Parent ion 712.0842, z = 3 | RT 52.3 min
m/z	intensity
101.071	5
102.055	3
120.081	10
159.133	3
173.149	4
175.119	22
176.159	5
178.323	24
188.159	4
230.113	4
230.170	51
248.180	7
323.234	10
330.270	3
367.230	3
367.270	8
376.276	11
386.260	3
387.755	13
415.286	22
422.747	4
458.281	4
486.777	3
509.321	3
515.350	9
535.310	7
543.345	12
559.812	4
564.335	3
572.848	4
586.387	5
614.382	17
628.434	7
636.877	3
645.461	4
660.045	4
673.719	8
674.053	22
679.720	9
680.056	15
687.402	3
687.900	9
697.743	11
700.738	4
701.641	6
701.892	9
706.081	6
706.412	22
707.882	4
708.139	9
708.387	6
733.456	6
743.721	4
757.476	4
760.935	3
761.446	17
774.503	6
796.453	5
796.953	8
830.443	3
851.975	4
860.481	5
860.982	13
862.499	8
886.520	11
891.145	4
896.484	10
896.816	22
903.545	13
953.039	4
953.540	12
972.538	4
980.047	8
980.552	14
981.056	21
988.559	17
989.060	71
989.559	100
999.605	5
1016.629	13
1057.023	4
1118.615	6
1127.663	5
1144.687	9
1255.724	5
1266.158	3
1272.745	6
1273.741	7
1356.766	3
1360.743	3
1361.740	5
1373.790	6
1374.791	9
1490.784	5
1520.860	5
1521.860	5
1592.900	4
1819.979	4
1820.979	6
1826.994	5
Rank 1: GK[TMT6plex]QAFTQQIEELK[TMT6plex]R (99%)
Chemical formula: C89[13C]8H162N24[15N]2O27
Calculated mass: 2133.2312 Da
Share of listed intensity explained: 44%
Precursor neutral mass: 2133.231 Da
Order not fixed by the main ion series: G1-K2, L12-K13
Matched peaks: 175.119 is y1, 645.461 is y3, 323.234 is y3++, 774.503 is y4, 387.755 is y4++, 903.545 is y5, 1016.629 is y6, 1144.687 is y7, 572.848 is y7++, 1272.745 is y8, 636.877 is y8++, 1373.790 is y9, 687.402 is y9++, 1520.860 is y10, 760.935 is y10++, 796.453 is y11++, 860.481 is y12++, 415.286 is b2, 543.345 is b3, 614.382 is b4, 761.446 is b5, 862.499 is b6, 1118.615 is b8, 559.812 is b8++, 1360.743 is b10, 628.434 is y3-NH3, 757.476 is y4-NH3, 886.520 is y5-NH3, 999.605 is y6-NH3, 1127.663 is y7-NH3, 564.335 is y7-NH3++, 1255.724 is y8-NH3, 1356.766 is y9-NH3, 851.975 is y12-NH3++, 422.747 is b6-H2O++, 972.538 is b7-H2O, 486.777 is b7-H2O++, 515.350 is a3, 586.387 is a4, 733.456 is a5, 706.081 is prec-H2O+++, 706.412 is prec-NH3+++, 101.071 is immonium Q, 102.055 is immonium E, 120.081 is immonium F, 230.170 is cleaved tag, 796.953 is y11++ 13C, 1273.741 is y8 13C, 1361.740 is b10 13C, 1374.791 is y9 13C, 1521.860 is y10 13C

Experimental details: Origin (species): Mus musculus. The study asks how the natural compound Corylin delays aging in mice, using proteome, phosphoproteome and lysine acetylome profiling of quadriceps, kidney and liver from male and female mice. Young, aged, and aged Corylin-treated mice are compared, with samples multiplexed by TMT 10-plex labeling alongside a pooled reference channel. These runs are the phosphoproteome part. Conditions of this sample: strain: C57BL/6J; material: quadriceps muscle; extract: TiO2 phosphopeptide enrichment (acetyl-lysine flow-through); sex: female; mixed groups: young, aged, aged + Corylin, pooled reference. Cleavage enzyme: trypsin. Data acquired on Orbitrap Fusion Lumos.